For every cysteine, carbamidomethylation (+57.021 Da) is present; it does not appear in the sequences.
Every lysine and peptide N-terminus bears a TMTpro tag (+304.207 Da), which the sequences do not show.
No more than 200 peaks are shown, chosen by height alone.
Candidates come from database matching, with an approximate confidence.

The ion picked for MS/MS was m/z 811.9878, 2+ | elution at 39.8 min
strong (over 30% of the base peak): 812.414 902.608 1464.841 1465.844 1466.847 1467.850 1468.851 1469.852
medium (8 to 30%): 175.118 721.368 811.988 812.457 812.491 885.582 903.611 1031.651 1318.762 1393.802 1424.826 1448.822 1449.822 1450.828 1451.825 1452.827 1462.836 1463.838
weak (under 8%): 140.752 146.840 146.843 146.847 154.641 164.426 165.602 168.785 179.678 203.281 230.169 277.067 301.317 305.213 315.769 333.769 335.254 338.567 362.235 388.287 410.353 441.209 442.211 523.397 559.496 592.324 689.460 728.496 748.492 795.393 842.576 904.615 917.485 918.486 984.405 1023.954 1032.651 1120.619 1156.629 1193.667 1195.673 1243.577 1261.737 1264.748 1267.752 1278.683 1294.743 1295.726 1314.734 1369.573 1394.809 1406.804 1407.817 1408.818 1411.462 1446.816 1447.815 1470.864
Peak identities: 175.12 [y1 +R]; 902.61 [y5]; 1031.65 [y6 +E]; 1261.74 [y8 +TE]; 362.24 [b1 +G]; 592.32 [b3 +TE]; 721.37 [b4 +E]; 917.49 [b6 +PV]; 689.46 [y3-NH3]; 885.58 [y5-NH3]; 811.99 [p++]; 305.21 [whole tag]; 812.49 [p++ 13C]; 903.61 [y5 13C]; 904.62 [y5 13C2]; 918.49 [b6 13C]; 1032.65 [y6 13C]
Best match: GTEEPVKVR [0.95]
Modified residues: only the fixed ones | Monoisotopic mass: 1621.9649 Da | Precursor mass error: -2.3 ppm | Backbone bonds with an ion: 5 of 8 | Neutral mass: 1621.961 Da | Order taken from the database: T2-E3, P5-V6, K7-V8

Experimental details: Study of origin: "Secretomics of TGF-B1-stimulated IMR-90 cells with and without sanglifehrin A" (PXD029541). Sample: Homo sapiens. Sample details: strain: IMR-90; material: lung fibroblast culture supernatant (secretome); method: TMT multiplexed, Orbitrap Fusion Lumos; extract: tryptic peptides. Proteins were digested with trypsin.